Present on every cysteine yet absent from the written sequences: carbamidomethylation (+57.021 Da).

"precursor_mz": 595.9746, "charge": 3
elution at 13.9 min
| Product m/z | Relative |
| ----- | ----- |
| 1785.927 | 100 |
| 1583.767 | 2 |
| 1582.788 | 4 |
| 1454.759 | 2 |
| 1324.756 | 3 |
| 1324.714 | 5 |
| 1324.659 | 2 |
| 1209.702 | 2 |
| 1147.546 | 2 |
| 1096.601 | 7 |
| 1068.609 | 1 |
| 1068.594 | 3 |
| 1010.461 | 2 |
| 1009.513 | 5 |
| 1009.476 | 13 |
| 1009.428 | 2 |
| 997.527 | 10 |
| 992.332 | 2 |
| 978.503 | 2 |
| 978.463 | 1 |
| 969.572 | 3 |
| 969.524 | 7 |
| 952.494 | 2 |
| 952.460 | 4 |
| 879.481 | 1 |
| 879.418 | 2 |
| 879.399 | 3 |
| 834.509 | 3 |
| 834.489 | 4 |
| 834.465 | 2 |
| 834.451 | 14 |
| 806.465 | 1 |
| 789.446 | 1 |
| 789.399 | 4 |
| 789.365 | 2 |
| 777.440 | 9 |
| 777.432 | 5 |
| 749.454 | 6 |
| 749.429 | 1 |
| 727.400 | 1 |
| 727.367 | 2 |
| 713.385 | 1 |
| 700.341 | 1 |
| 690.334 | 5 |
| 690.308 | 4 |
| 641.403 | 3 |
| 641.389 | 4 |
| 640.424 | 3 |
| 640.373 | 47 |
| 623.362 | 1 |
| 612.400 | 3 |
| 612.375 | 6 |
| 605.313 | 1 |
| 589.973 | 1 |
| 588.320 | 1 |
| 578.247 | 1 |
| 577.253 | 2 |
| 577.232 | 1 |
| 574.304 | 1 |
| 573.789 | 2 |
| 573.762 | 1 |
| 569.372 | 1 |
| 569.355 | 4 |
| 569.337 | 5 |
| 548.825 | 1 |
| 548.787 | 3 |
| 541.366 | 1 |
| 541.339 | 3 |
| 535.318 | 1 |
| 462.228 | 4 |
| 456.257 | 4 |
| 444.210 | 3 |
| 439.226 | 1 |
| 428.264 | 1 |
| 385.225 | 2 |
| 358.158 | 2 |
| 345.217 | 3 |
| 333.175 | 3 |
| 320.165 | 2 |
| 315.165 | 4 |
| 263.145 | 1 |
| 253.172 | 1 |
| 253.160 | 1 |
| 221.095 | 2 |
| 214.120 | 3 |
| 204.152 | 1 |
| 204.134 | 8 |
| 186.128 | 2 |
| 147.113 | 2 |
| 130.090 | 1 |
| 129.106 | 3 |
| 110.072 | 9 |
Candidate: IRDAIAHGYVIDEEGK
Chance of being right: 0.99
Modified residues: none
Matched intensity: 65%
Backbone bonds with an ion: 13 of 15
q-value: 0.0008
Protein match: Hemocyanin (C7M84_018725, A0A3R7P7W3)
Neutral mass: 1784.902 Da
Stretches of unproven order: I1-D3
What each peak is:
m/z 147.11: y1
m/z 204.13: y2
m/z 333.18: y3
m/z 462.23: y4
m/z 577.25: y5
m/z 690.33: y6
m/z 789.40: y7
m/z 952.46: y8
m/z 1009.48: y9
m/z 385.23: b3
m/z 456.26: b4
m/z 569.34: b5
m/z 640.37: b6
m/z 777.44: b7
m/z 834.47: b8
m/z 997.53: b9
m/z 1096.60: b10
m/z 1324.71: b12
m/z 727.37: b13^2
m/z 1582.79: b14
m/z 315.17: y3-H2O
m/z 444.21: y4-H2O
m/z 439.23: b4-NH3
m/z 623.36: b6-NH3
m/z 428.26: a4
m/z 806.47: a8
m/z 969.52: a9
m/z 1068.59: a10
m/z 589.97: parent-H2O^3
m/z 1785.93: parent
m/z 110.07: H immonium

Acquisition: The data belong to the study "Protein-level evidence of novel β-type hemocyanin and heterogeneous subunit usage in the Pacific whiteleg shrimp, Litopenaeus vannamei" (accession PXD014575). The origin of the sample is Penaeus vannamei. Hemolymph hemocyanin dodecamer and hexamer fractions were separated by size-exclusion HPLC, reduced with DTT, alkylated with iodoacetic acid, digested with trypsin and cleaned on Strata-X SPE. Nano C18 LC was run on a TripleTOF 5600 in positive data-dependent acquisition mode. Sample conditions: material: hemolymph. Enzyme: trypsin. Mass spectrometer used: TripleTOF 5600.